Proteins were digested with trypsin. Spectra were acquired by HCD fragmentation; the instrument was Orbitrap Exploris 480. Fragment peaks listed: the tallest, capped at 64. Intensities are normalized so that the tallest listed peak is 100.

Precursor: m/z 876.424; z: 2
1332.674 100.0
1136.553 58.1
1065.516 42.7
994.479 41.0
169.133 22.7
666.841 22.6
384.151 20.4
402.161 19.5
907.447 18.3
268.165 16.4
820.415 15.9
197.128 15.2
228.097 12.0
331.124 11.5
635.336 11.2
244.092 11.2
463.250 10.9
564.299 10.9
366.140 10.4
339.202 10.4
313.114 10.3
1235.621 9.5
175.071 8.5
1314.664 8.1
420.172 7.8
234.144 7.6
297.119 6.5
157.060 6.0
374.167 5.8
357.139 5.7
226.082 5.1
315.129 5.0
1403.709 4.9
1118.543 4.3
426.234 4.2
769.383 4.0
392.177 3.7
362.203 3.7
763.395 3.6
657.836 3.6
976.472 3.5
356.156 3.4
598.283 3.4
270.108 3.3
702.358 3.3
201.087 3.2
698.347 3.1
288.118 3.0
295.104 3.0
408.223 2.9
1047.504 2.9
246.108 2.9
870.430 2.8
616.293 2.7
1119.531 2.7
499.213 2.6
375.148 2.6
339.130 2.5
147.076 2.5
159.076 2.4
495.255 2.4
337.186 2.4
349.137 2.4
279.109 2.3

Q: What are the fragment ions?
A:
- 234.14: y2 +SK
- 362.20: y3 +Q
- 463.25: y4 +T
- 564.30: y5 +T
- 635.34: y6 +A
- 763.40: y7 +Q
- 820.42: y8 +G
- 907.45: y9 +S
- 994.48: y10 +S
- 1065.52: y11 +A
- 1136.55: y12 +A
- 1235.62: y13 +V
- 1332.67: y14 +P
- 666.84: y14 2+
- 1403.71: y15 +A
- 702.36: y15 2+
- 175.07: b2 +SS
- 349.14: b4 +SS
- 420.17: b5 +A
- 616.29: b7 +PV
- 976.47: y10-H2O
- 1047.50: y11-H2O
- 1118.54: y12-H2O
- 1119.53: y12-NH3
- 1314.66: y14-H2O
- 657.84: y14-H2O 2+
- 157.06: b2-H2O
- 244.09: b3-H2O
- 331.12: b4-H2O
- 402.16: b5-H2O
- 499.21: b6-H2O
- 598.28: b7-H2O
- 147.08: a2
- 392.18: a5
- 159.08: int SA
- 169.13: int PV-CO
- 197.13: int PV
- 228.10: int SSA-H2O
- 246.11: int SSA
- 268.17: int APV
- 339.20: int APVA
- 426.23: int PVAAS

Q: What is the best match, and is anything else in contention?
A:
- SSSSAPVAASSGQATTQSK	very strong

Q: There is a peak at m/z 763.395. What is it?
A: What appears at m/z 763.395 is y7, namely the last 7 residues (QATTQSK), charge 1+.

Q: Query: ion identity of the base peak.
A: The identity of the m/z 1332.674 peak is y14: the last 14 residues (PVAASSGQATTQSK), charge 1+.

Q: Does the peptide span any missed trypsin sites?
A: Zero.